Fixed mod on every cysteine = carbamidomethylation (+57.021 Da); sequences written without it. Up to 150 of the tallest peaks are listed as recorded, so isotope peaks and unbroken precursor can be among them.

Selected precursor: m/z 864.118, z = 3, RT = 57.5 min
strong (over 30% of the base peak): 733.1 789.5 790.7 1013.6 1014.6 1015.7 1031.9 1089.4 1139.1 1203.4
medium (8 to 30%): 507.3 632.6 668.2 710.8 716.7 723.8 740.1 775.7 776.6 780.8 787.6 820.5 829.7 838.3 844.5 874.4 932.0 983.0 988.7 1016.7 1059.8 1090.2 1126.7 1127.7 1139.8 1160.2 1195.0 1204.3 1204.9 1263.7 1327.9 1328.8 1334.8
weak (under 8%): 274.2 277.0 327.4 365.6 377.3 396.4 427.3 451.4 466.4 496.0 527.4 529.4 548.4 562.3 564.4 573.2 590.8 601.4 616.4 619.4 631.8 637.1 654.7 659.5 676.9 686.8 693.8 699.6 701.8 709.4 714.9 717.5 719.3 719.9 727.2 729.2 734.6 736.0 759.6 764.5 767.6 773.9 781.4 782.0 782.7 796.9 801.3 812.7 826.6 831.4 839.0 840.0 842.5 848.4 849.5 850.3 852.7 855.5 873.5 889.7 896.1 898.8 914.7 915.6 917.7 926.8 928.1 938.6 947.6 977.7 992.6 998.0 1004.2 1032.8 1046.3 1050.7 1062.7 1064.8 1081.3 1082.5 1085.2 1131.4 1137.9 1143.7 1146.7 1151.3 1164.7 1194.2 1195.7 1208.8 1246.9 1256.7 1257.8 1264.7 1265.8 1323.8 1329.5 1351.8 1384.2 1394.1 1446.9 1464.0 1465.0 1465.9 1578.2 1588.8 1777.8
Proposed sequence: GKEVDSLDAVLEAHLPEAELAEVR (prob. 0.99)
Explained intensity: 38% | Source protein: Beta-ureidopropionase (ACA1_295740, L8HLD9) | Location: 15-38 | Taxon: Acanthamoeba castellanii | Cleavage: one end was not made by the enzyme
Fragment matches: y2 = 274.2; y7 = 787.6; y9 = 1013.6; y9^2+ = 507.3; y10 = 1126.7; y11 = 1263.7; y11^2+ = 632.6; y12 = 1334.8; y12^2+ = 668.2; y16^2+ = 874.4; y19^2+ = 1031.9; y20^2+ = 1089.4; y22^2+ = 1203.4; b5 = 529.4; b6 = 616.4; b8 = 844.5; b9 = 915.6; b12 = 1256.7; b13 = 1327.9; b14^2+ = 733.1; b23^2+ = 1208.8; y15-18^2+ or b16-17^2+ = 829.7; b16^2+ or y15^2+ = 838.3; b12 isotope = 1257.8; y11 isotope = 1264.7; b13 isotope = 1328.8

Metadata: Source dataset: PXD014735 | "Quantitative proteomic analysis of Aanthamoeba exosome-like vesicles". Species sampled: Acanthamoeba castellanii. The digesting enzyme was trypsin. The spectra come from LTQ Orbitrap, and fragmentation was by CID. Fragment tolerance: 0.5 m/z.